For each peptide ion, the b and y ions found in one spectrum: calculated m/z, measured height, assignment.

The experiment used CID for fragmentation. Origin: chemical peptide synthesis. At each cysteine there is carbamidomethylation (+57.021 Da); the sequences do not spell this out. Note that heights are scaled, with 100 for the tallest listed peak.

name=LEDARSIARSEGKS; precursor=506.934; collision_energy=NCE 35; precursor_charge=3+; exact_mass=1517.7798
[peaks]
234.145 1 [y2],
243.134 18 [b2],
254.124 1 [y5^2],
291.166 8 [y3],
293.153 1 [b5^2],
332.175 1 [y6^2],
336.669 1 [b6^2],
358.161 12 [b3],
367.693 1 [y7^2],
393.211 2 [b7^2],
420.209 7 [y4],
424.235 1 [y8^2],
428.730 1 [b8^2],
429.198 1 [b4],
467.751 2 [y9^2],
507.241 1 [y5],
545.802 1 [y10^2],
550.296 5 [b10^2],
581.320 34 [y11^2],
585.299 1 [b5],
614.818 47 [b11^2],
638.834 36 [y12^2],
643.328 32 [b12^2],
663.342 1 [y6],
672.331 3 [b6],
703.355 26 [y13^2],
707.376 100 [b13^2],
734.379 2 [y7],
785.415 1 [b7],
847.463 1 [y8],
856.452 1 [b8],
934.495 1 [y9],
1012.553 1 [b9],
1285.650 1 [b12]
$$$$

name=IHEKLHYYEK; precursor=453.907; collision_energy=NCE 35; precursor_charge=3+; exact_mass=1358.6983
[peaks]
147.113 6 [y1],
220.113 1 [y3^2],
251.150 33 [b2],
254.648 1 [b4^2],
276.155 2 [y2],
301.645 1 [y4^2],
311.190 1 [b5^2],
370.174 10 [y5^2],
379.719 17 [b6^2],
380.193 17 [b3],
426.716 4 [y6^2],
439.219 6 [y3],
461.251 1 [b7^2],
490.764 12 [y7^2],
508.288 7 [b4],
542.782 5 [b8^2],
555.285 100 [y8^2],
602.282 15 [y4],
607.304 58 [b9^2],
621.372 2 [b5],
623.814 79 [y9^2],
739.341 5 [y5],
758.431 1 [b6],
852.425 3 [y6],
921.494 1 [b7],
980.520 1 [y7],
1084.557 1 [b8],
1109.563 1 [y8]
$$$$

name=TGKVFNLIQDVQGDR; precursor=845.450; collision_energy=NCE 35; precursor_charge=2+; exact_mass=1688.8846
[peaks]
287.171 7 [b3],
290.146 1 [y2],
347.167 11 [y3],
386.240 19 [b4],
437.263 1 [b8^2],
475.226 17 [y4],
501.293 1 [b9^2],
522.278 1 [y9^2],
533.308 18 [b5],
574.294 48 [y5],
579.299 1 [y10^2],
647.351 7 [b6],
672.370 1 [b12^2],
689.321 39 [y6],
700.880 1 [b13^2],
702.367 1 [y12^2],
758.394 1 [b14^2],
760.435 30 [b7],
766.415 32 [y13^2],
794.926 5 [y14^2],
817.380 73 [y7],
873.519 23 [b8],
930.464 100 [y8],
1001.578 16 [b9],
1043.548 38 [y9],
1116.605 33 [b10],
1157.591 57 [y10],
1215.673 15 [b11],
1304.659 90 [y11],
1343.732 16 [b12],
1400.753 1 [b13],
1403.728 34 [y12],
1515.780 20 [b14]
$$$$

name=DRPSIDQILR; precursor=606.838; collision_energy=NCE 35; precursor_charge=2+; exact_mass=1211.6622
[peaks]
175.119 1 [y1],
272.135 4 [b2],
285.156 1 [b5^2],
288.203 1 [y2],
342.669 1 [b6^2],
379.232 1 [y6^2],
401.287 1 [y3],
406.698 1 [b7^2],
456.220 1 [b4],
463.241 1 [b8^2],
471.274 4 [y8^2],
519.783 2 [b9^2],
529.346 22 [y4],
549.325 100 [y9^2],
569.304 5 [b5],
644.373 2 [y5],
684.331 20 [b6],
757.457 1 [y6],
812.390 2 [b7],
844.489 1 [y7],
925.474 2 [b8],
941.541 18 [y8],
1038.558 4 [b9]
$$$$

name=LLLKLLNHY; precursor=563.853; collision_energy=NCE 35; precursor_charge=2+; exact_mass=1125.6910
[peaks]
182.081 6 [y1],
227.175 47 [b2],
291.223 1 [b5^2],
319.140 19 [y2],
330.179 3 [y5^2],
340.259 15 [b3],
394.227 8 [y6^2],
433.183 41 [y3],
450.769 100 [y7^2],
468.354 15 [b4],
473.316 95 [b8^2],
507.311 30 [y8^2],
546.267 71 [y4],
581.438 21 [b5],
659.351 73 [y5],
694.523 33 [b6],
787.446 52 [y6],
808.565 32 [b7],
900.530 58 [y7],
945.624 17 [b8],
1013.614 2 [y8]
$$$$

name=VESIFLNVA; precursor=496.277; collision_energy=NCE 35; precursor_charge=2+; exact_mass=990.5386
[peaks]
189.123 1 [y2],
229.118 44 [b2],
303.166 1 [y3],
316.150 1 [b3],
416.250 1 [y4],
563.319 1 [y5],
576.303 1 [b5],
676.403 3 [y6],
689.387 1 [b6],
763.435 100 [y7],
803.430 1 [b7],
892.477 3 [y8],
902.498 10 [b8]
$$$$

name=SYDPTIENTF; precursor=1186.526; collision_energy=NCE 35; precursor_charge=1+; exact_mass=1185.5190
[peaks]
366.130 1 [b3],
381.177 2 [y3],
463.182 1 [b4],
510.219 6 [y4],
564.230 3 [b5],
623.304 7 [y5],
677.314 72 [b6],
724.351 2 [y6],
806.357 69 [b7],
821.404 90 [y7],
920.400 41 [b8],
936.431 34 [y8],
1021.447 100 [b9],
1099.494 1 [y9]
$$$$

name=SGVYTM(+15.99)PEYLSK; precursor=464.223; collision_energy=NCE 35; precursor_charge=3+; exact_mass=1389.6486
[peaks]
145.061 3 [b2],
147.113 3 [y1],
234.145 3 [y2],
244.129 20 [b3],
347.229 7 [y3],
368.697 100 [y6^2],
407.193 22 [b4],
492.739 5 [y8^2],
508.240 8 [b5],
510.292 24 [y4],
574.271 91 [y9^2],
623.805 22 [y10^2],
655.276 18 [b6],
736.388 90 [y6],
752.328 4 [b7],
881.371 1 [b8],
883.423 2 [y7],
1044.434 1 [b9]
$$$$

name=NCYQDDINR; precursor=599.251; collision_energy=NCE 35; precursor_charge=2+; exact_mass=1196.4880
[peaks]
175.119 1 [y1],
259.140 1 [y4^2],
275.081 42 [b2],
289.162 17 [y2],
316.654 1 [y5^2],
380.683 1 [y6^2],
402.246 14 [y3],
438.144 27 [b3],
462.215 3 [y7^2],
517.273 19 [y4],
542.230 27 [y8^2],
566.203 10 [b4],
632.300 42 [y5],
681.230 9 [b5],
760.358 55 [y6],
796.257 6 [b6],
909.341 6 [b7],
923.422 100 [y7],
1023.384 3 [b8],
1083.452 1 [y8]
$$$$

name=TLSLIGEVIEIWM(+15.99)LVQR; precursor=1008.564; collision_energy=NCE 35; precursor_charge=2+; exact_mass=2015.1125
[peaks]
302.171 3 [b3],
303.178 8 [y2],
402.246 18 [y3],
415.255 5 [b4],
515.330 35 [y4],
528.339 13 [b5],
585.361 9 [b6],
602.331 5 [y9^2],
662.365 57 [y5],
714.403 26 [b7],
716.387 8 [y11^2],
744.898 15 [y12^2],
801.440 13 [y13^2],
813.472 25 [b8],
848.445 100 [y6],
857.982 32 [y14^2],
901.498 43 [y15^2],
926.556 37 [b9],
958.040 23 [y16^2],
961.529 41 [y7],
1055.598 25 [b10],
1090.571 66 [y8],
1168.682 32 [b11],
1203.655 37 [y9],
1302.724 23 [y10],
1354.762 19 [b12],
1431.766 18 [y11],
1488.788 13 [y12],
1501.797 12 [b13],
1601.872 6 [y13],
1614.881 18 [b14],
1713.950 23 [b15],
1714.956 11 [y14],
1842.008 11 [b16]
$$$$

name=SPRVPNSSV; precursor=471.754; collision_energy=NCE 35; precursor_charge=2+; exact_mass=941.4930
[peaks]
185.092 1 [b2],
205.118 14 [y2],
269.161 1 [b5^2],
292.150 4 [y3],
326.182 4 [b6^2],
341.193 7 [b3],
369.698 9 [b7^2],
379.711 1 [y7^2],
406.193 1 [y4],
413.214 100 [b8^2],
428.238 4 [y8^2],
440.262 44 [b4],
503.246 30 [y5],
537.314 2 [b5],
602.314 8 [y6],
651.357 22 [b6],
738.389 31 [b7],
758.416 2 [y7],
825.421 15 [b8],
855.468 1 [y8]
$$$$

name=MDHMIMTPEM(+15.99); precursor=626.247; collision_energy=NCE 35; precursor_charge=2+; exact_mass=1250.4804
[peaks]
247.075 1 [b2],
295.096 7 [y2],
380.153 2 [b6^2],
384.134 4 [b3],
392.149 100 [y3],
479.203 2 [b8^2],
493.196 51 [y4],
503.214 2 [y8^2],
515.174 12 [b4],
543.724 12 [b9^2],
737.321 3 [y6],
759.299 45 [b6],
860.346 93 [b7],
868.361 1 [y7],
957.399 6 [b8],
1005.420 1 [y8],
1086.442 23 [b9],
1120.447 1 [y9]
$$$$

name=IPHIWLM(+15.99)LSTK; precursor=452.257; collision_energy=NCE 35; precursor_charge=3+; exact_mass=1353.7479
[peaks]
147.113 4 [y1],
168.100 1 [y3^2],
211.144 4 [b2],
231.147 1 [b4^2],
248.160 6 [y2],
298.160 5 [y5^2],
324.187 9 [b5^2],
335.193 18 [y3],
348.203 5 [b3],
354.702 13 [y6^2],
448.277 5 [y4],
454.247 1 [b7^2],
461.287 3 [b4],
510.789 10 [b8^2],
554.305 2 [b9^2],
572.813 5 [y9^2],
595.312 33 [y5],
604.828 7 [b10^2],
621.339 100 [y10^2],
647.366 17 [b5],
708.396 9 [y6],
760.450 7 [b6],
894.475 1 [y7],
907.486 3 [b7],
1007.559 1 [y8],
1020.570 1 [b8]
$$$$